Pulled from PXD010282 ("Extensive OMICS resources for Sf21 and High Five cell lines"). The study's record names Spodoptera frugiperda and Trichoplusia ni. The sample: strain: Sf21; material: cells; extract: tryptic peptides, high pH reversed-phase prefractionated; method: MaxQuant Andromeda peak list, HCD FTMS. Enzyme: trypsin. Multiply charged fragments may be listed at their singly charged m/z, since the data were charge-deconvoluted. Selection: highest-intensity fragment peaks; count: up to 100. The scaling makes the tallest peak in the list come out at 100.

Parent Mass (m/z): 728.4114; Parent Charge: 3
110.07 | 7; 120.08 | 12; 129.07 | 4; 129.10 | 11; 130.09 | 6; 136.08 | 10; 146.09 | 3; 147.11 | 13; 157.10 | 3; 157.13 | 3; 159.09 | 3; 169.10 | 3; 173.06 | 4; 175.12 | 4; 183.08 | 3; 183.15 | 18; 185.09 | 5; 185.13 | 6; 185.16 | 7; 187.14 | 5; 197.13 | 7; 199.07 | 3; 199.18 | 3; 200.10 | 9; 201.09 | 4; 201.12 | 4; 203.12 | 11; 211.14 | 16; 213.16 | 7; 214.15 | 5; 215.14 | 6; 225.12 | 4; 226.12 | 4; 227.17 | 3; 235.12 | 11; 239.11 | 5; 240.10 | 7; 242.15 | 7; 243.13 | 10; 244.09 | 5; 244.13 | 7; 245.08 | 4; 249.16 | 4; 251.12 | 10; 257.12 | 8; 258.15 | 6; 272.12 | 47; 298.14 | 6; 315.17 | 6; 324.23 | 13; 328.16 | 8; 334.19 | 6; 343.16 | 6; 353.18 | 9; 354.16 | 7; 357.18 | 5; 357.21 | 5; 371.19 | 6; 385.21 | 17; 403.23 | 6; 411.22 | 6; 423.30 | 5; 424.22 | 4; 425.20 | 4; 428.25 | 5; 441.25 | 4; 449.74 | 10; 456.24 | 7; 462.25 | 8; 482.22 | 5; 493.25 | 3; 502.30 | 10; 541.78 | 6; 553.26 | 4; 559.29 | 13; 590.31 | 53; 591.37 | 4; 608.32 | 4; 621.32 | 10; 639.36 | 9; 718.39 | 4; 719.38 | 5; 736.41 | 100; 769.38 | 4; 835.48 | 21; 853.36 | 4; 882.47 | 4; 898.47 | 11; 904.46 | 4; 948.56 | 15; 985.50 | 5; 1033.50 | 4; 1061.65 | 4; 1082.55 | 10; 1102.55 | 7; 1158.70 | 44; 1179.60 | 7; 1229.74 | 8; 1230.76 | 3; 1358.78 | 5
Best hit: GDVLAQQLEAPIIVPHVQQK (confidence 0.99)
PTMs: none
Chemical formula: C98H163N27O29
Error: +0.6 ppm
Bonds covered: 15 of 19
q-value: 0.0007
Order taken from the database: G1-D2, Q6-L8
Identified fragments:
- y1+, 147.11
- y3+, 403.23
- y4+, 502.30
- y5+, 639.36
- y6+, 736.41
- y7+, 835.48
- y8+, 948.56
- y9+, 1061.65
- y10+, 1158.70
- y11+, 1229.74
- y12+, 1358.78
- b2+, 173.06
- b3+, 272.12
- b4+, 385.21
- b5+, 456.24
- y1-H2O+, 129.10
- y1-NH3+, 130.09
- y2-NH3+, 258.15
- y6-NH3+, 719.38
- a3+, 244.13
- a4+, 357.21
- a5+, 428.25
- internal-EAP, 298.14
- internal-PII, 324.23
- internal-AQQ, 328.16
- internal-VPH, 334.19
- internal-QLE-H2O, 353.18
- internal-QLE, 371.19
- internal-LEAP, 411.22
- internal-PIIV, 423.30
- internal-LAQQ, 441.25
- internal-PHVQ, 462.25
- internal-HVQQ, 493.25
- internal-PHVQQ, 590.31
- imm H, 110.07